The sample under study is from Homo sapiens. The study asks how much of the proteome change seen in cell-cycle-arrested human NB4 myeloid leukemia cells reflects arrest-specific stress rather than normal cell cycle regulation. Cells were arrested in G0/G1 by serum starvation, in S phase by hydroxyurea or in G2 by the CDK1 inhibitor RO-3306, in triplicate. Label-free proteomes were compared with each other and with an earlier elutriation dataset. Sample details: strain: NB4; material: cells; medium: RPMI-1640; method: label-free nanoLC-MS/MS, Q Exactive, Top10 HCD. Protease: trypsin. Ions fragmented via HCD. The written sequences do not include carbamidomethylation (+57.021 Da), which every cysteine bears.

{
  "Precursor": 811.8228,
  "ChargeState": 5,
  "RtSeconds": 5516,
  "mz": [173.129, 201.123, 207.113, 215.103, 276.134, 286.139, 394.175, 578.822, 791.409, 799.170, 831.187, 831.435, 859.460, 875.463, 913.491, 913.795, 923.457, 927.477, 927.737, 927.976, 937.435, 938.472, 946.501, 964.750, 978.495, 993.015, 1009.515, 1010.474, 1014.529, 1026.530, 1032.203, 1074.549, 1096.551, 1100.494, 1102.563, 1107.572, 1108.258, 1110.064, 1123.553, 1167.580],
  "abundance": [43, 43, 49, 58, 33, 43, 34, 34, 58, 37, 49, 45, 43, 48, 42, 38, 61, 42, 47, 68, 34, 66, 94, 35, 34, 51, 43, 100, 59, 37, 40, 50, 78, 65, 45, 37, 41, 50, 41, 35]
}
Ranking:
1) LSFGDTLQVQNIHGAFNALGGADRLTSNPLASHDYILK with an M+1 precursor 55%
Measured neutral mass: 4054.078 Da (M+1 peak)
Peak annotations: 173.129 is a2 | 201.123 is b2 | 276.134 is GAF internal | 578.822 is y10^2 | 791.409 is b15^2 | 875.463 is y7 | 946.501 is y8 | 1014.529 is y19^2 | 1107.572 is y31^3